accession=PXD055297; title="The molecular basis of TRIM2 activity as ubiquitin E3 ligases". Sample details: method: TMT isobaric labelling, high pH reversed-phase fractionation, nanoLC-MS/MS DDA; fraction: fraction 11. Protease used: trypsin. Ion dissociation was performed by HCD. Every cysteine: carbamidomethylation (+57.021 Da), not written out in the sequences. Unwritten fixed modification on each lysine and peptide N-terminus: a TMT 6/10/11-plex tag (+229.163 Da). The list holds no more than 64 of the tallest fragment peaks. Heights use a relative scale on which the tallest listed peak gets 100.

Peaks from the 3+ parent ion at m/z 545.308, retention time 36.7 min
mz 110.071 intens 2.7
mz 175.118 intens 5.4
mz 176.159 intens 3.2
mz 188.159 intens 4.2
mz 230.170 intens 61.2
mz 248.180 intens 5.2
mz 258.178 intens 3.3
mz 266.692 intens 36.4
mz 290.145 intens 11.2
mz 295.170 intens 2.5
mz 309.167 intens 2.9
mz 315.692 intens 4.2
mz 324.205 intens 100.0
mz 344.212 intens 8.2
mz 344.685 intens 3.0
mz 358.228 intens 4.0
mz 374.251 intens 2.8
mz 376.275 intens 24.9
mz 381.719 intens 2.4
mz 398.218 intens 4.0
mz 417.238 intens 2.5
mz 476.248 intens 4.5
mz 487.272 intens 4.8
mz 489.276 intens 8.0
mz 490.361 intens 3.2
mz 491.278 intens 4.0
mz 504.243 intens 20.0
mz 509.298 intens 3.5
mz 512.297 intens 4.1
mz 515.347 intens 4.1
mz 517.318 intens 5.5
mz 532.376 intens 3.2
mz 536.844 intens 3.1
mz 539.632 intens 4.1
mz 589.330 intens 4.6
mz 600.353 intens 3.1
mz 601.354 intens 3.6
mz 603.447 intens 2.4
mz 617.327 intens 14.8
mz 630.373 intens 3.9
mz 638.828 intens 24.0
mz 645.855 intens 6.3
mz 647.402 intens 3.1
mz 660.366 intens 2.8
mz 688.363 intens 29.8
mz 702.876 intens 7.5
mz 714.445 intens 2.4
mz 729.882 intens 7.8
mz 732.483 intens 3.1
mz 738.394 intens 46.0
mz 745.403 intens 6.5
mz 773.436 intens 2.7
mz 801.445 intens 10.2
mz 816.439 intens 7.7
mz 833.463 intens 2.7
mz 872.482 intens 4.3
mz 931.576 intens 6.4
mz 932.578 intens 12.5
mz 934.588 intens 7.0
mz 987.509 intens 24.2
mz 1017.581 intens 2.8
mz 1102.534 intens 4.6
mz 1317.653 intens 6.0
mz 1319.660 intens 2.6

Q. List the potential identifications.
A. NCLALADDRK (prob. 0.99)

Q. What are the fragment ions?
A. y1 = 376.275 | y2 = 532.376 | y2++ = 266.692 | y3 = 647.402 | y3++ = 324.205 | y4++ = 381.719 | y5 = 833.463 | y5++ = 417.238 | y7 = 1017.581 | y7++ = 509.298 | y9++ = 645.855 | b1 = 344.212 | b2 = 504.243 | b3 = 617.327 | b4 = 688.363 | b5 = 801.445 | b6 = 872.482 | b7 = 987.509 | b8 = 1102.534 | y2-NH3 = 515.347 | y2-NH3++ = 258.178 | y3-NH3 = 630.373 | y3-NH3++ = 315.692 | y4-NH3 = 745.403 | y5-NH3 = 816.439 | a2 = 476.248 | a3 = 589.330 | a4 = 660.366 | precursor-NH3+++ = 539.632 | cleaved tag = 230.170

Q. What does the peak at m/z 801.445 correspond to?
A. The signal at m/z 801.445 is annotated b5: the first 5 residues (NCLAL), charge 1+.